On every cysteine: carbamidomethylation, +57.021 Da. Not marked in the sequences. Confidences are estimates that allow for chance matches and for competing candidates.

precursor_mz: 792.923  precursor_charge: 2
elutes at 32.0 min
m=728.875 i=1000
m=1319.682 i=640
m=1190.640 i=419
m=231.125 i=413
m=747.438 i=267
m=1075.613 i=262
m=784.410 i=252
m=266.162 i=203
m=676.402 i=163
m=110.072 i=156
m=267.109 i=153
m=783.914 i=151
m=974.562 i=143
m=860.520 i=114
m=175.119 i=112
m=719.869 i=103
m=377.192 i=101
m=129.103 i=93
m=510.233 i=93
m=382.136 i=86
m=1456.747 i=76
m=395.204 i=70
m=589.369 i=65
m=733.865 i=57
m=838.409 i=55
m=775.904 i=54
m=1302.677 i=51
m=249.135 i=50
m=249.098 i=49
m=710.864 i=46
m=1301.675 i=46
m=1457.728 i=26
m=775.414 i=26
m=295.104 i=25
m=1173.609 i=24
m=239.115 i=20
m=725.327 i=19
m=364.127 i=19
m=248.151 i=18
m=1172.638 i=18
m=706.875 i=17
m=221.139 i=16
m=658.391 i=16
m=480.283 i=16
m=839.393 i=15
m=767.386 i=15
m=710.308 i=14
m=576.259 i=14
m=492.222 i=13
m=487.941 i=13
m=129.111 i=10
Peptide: KHEDTNLASSTIIR 0.50 or KHEDTNLASSTLLR 0.50
I/L variants: identical fragment masses.
Measured neutral mass: 1583.831 Da
What each peak is under the best match:
ion	m/z
imm(H)	110.07
y_1	175.12
internal-HE-CO	239.12
b_2-H2O	248.15
internal-HE-H2O	249.10
b_2-NH3	249.14
b_2	266.16
internal-HE	267.11
internal-HED-H2O	364.13
b_3-H2O	377.19
internal-HED	382.14
b_3	395.20
b_4-H2O	492.22
b_4	510.23
y_5	589.37
y_6-H2O	658.39
y_6	676.40
y_13-H2O^2	719.87
b_6	725.33
y_13^2	728.88
y_7	747.44
parent-H2O^2	783.91
parent-NH3^2	784.41
b_7	838.41
y_8	860.52
y_9	974.56
y_10	1075.61
y_11-H2O	1172.64
y_11-NH3	1173.61
y_11	1190.64
y_12-H2O	1301.68
y_12-H2O M+1	1302.68
y_12	1319.68
y_13	1456.75

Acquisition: Species of origin: Homo sapiens. The peptide ions were fragmented by HCD.